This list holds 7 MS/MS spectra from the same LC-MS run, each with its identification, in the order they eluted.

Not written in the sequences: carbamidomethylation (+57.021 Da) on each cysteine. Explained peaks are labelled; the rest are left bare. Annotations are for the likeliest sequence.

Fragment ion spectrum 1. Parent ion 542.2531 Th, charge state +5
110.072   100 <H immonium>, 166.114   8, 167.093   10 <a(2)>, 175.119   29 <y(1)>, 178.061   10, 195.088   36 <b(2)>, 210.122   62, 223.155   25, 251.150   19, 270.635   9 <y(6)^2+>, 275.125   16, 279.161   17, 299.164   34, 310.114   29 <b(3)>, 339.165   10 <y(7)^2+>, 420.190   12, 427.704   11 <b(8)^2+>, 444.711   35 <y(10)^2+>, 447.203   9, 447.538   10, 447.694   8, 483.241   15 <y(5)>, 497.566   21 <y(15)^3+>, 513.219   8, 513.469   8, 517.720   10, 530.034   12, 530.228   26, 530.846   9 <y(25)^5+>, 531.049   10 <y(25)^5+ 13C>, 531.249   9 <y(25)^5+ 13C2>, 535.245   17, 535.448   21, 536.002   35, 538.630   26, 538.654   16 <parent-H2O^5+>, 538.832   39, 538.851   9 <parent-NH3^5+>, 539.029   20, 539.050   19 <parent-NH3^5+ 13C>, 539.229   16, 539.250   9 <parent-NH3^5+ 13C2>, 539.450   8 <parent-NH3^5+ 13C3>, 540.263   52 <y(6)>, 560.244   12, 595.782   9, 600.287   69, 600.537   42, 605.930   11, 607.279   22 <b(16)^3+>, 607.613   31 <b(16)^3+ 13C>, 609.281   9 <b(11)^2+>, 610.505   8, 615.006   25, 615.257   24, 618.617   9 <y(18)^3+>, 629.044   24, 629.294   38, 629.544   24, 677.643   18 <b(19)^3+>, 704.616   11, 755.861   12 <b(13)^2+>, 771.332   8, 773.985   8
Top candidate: GHDHRGPPPHEHRGHDGPGHGGGGHR, probability 90%
Precursor error: +0.8 ppm | Share of listed intensity explained: 41% | Taxon: Homo sapiens | Residues the ladder does not order: H4-P8, P9-E11, H12-R13, G14-D16, G17-G19, G22-H25

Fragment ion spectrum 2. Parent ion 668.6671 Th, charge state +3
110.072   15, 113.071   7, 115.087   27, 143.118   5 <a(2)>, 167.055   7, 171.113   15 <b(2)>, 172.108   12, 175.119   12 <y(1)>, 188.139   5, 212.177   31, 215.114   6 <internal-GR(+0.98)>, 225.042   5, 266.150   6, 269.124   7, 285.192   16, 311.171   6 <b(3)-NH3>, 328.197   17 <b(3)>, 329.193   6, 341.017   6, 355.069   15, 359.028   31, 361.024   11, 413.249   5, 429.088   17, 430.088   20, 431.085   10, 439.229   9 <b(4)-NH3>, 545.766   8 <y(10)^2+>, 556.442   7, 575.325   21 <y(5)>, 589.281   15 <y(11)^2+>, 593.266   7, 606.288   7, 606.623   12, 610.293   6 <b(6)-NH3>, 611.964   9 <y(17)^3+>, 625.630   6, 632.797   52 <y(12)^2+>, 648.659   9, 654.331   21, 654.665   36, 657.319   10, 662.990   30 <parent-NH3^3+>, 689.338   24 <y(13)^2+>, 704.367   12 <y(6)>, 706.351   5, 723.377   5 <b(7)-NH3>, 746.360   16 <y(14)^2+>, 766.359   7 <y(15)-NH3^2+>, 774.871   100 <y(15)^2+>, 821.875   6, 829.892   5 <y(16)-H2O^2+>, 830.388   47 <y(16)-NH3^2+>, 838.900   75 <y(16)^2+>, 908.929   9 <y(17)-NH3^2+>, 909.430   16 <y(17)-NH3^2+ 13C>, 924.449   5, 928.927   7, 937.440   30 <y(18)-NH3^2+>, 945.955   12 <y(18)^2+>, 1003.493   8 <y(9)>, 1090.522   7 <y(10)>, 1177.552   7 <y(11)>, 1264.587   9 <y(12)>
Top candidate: LGR(+0.98)QGNLSSSGNQEGSQKR, probability 99%
Precursor error: +0.7 ppm | Share of listed intensity explained: 60% | Taxon: Homo sapiens | Residues the ladder does not order: G11-Q13, G15-K18

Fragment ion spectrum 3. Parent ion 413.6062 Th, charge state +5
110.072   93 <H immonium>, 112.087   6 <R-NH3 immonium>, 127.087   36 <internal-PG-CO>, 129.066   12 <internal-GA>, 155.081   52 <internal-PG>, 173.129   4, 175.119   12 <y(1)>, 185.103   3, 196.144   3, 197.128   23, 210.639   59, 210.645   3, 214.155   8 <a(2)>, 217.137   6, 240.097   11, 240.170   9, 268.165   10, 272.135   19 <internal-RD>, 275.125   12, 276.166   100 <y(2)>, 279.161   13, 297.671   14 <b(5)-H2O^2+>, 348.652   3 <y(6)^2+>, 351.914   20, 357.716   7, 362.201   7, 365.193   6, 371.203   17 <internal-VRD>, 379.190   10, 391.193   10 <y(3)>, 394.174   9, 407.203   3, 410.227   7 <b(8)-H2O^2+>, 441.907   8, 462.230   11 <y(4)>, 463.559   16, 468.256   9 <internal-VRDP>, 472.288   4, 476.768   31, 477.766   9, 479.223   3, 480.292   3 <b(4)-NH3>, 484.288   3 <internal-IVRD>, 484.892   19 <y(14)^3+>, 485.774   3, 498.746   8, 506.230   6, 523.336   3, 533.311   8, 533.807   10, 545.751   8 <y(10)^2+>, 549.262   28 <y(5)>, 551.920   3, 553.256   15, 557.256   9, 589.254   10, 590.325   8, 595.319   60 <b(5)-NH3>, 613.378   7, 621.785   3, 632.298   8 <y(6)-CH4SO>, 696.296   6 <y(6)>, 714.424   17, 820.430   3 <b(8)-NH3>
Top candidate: QIVRDPGAHSLGHM(+15.99)SADTR, probability 90%
Precursor error: -1.0 ppm | Share of listed intensity explained: 58% | Taxon: Homo sapiens | Residues the ladder does not order: Q1-D5, P6-H9, S10-H13

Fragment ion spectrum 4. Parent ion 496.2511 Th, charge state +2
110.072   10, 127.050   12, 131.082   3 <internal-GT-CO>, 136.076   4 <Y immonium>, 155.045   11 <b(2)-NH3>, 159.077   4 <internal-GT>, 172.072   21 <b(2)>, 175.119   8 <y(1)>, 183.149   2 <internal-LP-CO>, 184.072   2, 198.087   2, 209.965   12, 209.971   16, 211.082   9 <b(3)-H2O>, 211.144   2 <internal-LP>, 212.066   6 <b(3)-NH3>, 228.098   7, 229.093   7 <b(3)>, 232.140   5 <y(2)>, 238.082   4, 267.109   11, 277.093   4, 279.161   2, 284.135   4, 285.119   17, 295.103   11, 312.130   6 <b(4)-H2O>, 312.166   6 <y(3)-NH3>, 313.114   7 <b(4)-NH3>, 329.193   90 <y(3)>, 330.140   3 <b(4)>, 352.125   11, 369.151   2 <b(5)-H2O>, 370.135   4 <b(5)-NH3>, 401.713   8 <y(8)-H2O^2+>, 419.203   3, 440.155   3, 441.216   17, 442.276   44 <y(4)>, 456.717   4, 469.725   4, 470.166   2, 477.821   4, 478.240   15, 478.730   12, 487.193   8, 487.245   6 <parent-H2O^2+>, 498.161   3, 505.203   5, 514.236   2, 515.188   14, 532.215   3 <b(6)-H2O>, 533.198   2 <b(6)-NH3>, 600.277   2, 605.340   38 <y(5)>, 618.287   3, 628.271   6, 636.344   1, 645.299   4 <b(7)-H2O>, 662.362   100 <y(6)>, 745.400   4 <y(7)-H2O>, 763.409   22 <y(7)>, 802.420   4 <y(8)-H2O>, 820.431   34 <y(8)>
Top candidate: GNGTGYLPGR, probability 99%
Precursor error: -0.7 ppm | Share of listed intensity explained: 67% | Taxon: Homo sapiens | Residues the ladder does not order: G1-N2

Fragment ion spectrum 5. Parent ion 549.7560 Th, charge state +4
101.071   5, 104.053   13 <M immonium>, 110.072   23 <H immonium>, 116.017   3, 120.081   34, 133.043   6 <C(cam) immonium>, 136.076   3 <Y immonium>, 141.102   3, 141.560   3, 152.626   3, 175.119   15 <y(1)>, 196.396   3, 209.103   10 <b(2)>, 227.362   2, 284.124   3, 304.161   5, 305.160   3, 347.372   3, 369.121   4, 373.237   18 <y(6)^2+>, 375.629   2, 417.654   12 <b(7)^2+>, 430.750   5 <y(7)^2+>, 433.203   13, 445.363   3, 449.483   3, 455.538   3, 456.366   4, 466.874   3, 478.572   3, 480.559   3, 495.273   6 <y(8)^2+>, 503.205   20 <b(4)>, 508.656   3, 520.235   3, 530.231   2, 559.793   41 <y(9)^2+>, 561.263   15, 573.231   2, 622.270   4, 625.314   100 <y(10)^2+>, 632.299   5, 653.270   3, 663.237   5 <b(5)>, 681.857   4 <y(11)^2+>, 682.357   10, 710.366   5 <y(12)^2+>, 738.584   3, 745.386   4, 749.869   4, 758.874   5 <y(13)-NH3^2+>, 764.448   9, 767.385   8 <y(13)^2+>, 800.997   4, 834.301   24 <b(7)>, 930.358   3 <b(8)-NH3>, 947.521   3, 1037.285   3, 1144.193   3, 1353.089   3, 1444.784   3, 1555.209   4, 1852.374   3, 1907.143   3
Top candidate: HAMYCNGLMEEDTVLTRR, probability 99%
Precursor error: +1.2 ppm | Share of listed intensity explained: 62% | Taxon: Homo sapiens | Residues the ladder does not order: H1-A2, M3-Y4, T13-R17

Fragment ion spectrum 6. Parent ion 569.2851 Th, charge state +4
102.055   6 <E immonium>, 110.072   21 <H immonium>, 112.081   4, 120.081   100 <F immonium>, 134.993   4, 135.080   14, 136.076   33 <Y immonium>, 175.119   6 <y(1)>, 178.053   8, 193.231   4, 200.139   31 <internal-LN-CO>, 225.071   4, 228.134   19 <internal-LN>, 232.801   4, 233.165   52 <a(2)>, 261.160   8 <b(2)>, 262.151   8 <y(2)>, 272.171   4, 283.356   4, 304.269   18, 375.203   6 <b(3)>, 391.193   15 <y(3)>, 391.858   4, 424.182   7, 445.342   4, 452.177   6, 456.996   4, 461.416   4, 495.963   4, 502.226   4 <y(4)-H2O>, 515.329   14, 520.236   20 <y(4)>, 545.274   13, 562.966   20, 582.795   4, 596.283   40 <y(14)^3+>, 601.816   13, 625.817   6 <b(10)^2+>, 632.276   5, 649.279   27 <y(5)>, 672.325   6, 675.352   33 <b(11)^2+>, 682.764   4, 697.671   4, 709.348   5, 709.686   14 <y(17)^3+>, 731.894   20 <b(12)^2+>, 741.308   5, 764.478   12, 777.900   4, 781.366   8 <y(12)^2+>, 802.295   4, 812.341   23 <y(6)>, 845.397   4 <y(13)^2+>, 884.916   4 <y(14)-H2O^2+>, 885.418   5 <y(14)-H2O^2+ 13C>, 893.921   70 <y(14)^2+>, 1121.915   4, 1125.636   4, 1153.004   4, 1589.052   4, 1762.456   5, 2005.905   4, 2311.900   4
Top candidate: FLNLPQHERDVIYEEESR, probability 99%
Precursor error: +1.6 ppm | Share of listed intensity explained: 71% | Taxon: Homo sapiens | Residues the ladder does not order: H7-D10

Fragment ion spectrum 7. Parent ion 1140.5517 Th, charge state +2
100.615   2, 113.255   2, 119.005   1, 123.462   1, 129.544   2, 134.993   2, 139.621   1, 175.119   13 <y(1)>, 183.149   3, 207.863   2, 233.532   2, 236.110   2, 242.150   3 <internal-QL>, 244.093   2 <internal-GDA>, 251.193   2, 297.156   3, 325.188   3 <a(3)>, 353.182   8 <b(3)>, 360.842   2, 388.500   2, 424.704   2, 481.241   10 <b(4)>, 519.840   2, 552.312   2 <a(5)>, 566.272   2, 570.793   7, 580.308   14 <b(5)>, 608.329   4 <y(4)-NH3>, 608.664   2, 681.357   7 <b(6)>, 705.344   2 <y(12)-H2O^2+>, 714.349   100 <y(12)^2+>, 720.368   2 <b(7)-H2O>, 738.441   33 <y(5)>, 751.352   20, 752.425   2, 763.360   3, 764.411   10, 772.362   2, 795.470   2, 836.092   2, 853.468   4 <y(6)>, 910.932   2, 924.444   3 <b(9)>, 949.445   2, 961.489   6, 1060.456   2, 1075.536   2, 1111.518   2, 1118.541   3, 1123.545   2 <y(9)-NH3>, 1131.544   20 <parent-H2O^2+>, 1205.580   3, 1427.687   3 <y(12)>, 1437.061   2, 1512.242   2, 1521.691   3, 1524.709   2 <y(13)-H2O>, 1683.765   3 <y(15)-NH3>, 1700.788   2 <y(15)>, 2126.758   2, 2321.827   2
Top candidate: (-17.03)-QQLQVTGDASESAEDIFFRR, probability 90%
Precursor error: +3.1 ppm | Share of listed intensity explained: 67% | Taxon: Homo sapiens | Residues the ladder does not order: Q1-L3, G7-D8, S10-E14, I16-R19

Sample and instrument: Organism(s): Homo sapiens. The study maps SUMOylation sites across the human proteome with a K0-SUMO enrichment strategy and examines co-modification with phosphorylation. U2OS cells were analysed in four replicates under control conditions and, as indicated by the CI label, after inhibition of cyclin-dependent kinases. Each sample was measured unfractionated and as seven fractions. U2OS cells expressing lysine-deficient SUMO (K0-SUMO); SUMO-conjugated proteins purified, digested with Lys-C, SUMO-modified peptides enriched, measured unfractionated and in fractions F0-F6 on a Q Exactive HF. Experimental condition: strain: U2OS; material: cells; extract: SUMO-modified peptides enriched; method: Q Exactive HF, fractionated; fraction: fraction 3. Fragmentation | HCD.